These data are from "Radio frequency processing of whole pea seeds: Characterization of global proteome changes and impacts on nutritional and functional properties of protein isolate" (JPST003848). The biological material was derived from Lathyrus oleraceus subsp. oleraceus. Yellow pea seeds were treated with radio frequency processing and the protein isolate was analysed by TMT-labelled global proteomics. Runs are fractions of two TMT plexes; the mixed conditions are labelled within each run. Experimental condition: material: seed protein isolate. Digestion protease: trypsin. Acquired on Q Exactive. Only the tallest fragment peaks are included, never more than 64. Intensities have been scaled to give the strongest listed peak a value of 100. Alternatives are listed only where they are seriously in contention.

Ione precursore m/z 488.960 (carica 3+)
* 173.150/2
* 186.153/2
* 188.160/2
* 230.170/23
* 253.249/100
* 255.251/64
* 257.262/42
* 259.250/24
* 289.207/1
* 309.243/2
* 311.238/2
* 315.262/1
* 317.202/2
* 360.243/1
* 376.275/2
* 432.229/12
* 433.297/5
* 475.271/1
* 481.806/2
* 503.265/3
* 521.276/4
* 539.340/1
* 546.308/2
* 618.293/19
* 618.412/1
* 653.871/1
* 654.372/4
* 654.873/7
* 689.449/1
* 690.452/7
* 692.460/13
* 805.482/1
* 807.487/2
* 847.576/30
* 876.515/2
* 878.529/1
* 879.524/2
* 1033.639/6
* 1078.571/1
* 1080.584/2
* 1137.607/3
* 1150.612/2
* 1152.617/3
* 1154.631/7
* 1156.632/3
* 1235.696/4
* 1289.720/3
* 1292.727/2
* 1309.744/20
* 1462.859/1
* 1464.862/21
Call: [TMT6plex]-SDAN[Deamidated]GK[TMT6plex]GK[TMT6plex]
Estimated confidence: secure
Modified residues: a TMT 6/10/11-plex tag on the N-terminus, deamidation on N4, a TMT 6/10/11-plex tag on K6 and a TMT 6/10/11-plex tag on K8
Molecular formula: C54[13C]12H112N13[15N]3O20
Explained intensity: 27%
Cleavages seen: 6 of 7
Measured neutral mass: 1463.858 Da
Stretches of unproven order: G5-K6
Peak annotations: 376.275 [y1 +K[TMT6plex]]; 433.297 [y2 +G]; 847.576 [y4 +GK[TMT6plex]]; 481.806 [y5^2+ +N[Deamidated]]; 1033.639 [y6 +A]; 317.202 [b1 +[TMT6plex]-S]; 432.229 [b2 +D]; 503.265 [b3 +A]; 618.293 [b4 +N[Deamidated]]; 289.207 [a1]; 475.271 [a3]; 1464.862 [precursor]; 230.170 [cleaved tag]